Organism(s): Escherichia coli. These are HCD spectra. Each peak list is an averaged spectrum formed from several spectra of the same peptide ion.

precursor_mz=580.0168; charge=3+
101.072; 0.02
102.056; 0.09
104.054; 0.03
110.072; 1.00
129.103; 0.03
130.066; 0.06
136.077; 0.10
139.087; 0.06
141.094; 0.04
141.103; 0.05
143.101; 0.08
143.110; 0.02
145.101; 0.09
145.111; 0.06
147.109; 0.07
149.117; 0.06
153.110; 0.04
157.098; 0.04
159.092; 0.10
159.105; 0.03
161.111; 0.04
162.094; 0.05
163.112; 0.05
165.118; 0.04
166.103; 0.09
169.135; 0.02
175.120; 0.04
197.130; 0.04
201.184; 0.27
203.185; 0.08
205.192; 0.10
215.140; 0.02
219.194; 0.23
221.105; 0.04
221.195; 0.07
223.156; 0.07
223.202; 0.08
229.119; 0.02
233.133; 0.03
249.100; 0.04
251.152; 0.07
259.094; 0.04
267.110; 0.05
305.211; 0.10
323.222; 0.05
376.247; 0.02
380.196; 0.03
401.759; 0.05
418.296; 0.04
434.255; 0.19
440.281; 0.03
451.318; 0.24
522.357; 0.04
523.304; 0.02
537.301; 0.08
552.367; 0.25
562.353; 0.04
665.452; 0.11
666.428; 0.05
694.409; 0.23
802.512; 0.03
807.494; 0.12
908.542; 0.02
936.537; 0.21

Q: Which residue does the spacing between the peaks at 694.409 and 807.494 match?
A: The gap amounts to 113.085; the matching residue is leucine or isoleucine (L/I) at residue mass 113.084.

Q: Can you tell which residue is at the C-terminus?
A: K = lysine.

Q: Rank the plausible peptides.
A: [iTRAQ8plex]-EFILEHLTK[iTRAQ8plex]
Confidence: near certain, 99%
Could also be: none found

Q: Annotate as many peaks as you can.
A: 451.318 y1; 552.367 y2; 665.452 y3; 802.512 y4; 401.759 y4(2+); 434.255 b1; 694.409 b3; 807.494 b4; 936.537 b5; 537.301 b6(2+); 908.542 a5; 197.130 internal-LT-18; 215.140 internal-LT; 223.156 internal-HL-28; 249.100 internal-EH-18; 251.152 internal-HL; 267.110 internal-EH; 380.196 internal-LEH; 102.056 imm E; 110.072 imm H; 305.211 intact tag

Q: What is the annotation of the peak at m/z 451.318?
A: The signal at m/z 451.318 is annotated y1: the last residue (K), charge 1+.

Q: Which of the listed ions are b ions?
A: b1, b3, b4, b5 and b6.

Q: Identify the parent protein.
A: Ribonuclease R (rnr, P21499), residues 22 to 30.

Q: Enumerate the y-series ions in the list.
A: y1, y2, y3 and y4.